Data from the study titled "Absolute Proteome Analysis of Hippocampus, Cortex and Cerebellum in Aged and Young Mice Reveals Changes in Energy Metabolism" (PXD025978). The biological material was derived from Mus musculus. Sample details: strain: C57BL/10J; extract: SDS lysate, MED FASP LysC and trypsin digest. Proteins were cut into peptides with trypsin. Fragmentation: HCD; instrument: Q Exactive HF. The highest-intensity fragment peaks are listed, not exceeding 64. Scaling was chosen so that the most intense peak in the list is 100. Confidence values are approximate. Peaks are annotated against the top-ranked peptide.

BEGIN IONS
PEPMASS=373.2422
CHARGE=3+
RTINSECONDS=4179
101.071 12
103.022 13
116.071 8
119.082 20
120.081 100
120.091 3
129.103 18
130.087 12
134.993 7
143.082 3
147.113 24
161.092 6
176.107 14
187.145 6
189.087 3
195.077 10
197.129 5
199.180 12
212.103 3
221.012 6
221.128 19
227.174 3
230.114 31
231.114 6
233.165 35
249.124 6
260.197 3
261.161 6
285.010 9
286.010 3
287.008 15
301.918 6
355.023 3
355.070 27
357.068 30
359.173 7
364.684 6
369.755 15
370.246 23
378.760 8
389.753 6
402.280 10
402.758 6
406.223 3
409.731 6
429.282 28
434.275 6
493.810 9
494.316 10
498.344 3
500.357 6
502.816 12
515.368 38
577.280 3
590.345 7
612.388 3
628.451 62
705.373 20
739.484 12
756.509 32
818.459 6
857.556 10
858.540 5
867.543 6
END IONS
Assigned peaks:
* 147.113 = y1
* 402.280 = y3
* 515.368 = y4
* 628.451 = y5
* 756.509 = y6
* 378.760 = y6++
* 857.556 = y7
* 429.282 = y7++
* 502.816 = y8++
* 261.161 = b2
* 129.103 = y1-H2O
* 130.087 = y1-NH3
* 498.344 = y4-NH3
* 739.484 = y6-NH3
* 370.246 = y6-NH3++
* 493.810 = y8-H2O++
* 233.165 = a2
* 199.180 = internal IL-CO
* 212.103 = internal TQ-H2O
* 221.128 = internal FT-CO
* 227.174 = internal IL
* 230.114 = internal TQ
* 231.114 = internal FT-H2O
* 249.124 = internal FT
* 101.071 = immonium Q
* 120.081 = immonium F
* 494.316 = y8-H2O++ isotope
Matches:
1) LFTQILRVK, near certain
Elemental formula: C53H92N14O12; Precursor mass error: +2.6 ppm; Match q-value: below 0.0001; Protein: Ras-related protein R-Ras (Rras, P10833); Protein positions: 122-130
Probable co-eluting peptide: STLIDALCRK (3+), giving b2 189.087, y3 406.223, y5 590.345, y6 705.373, y7 818.459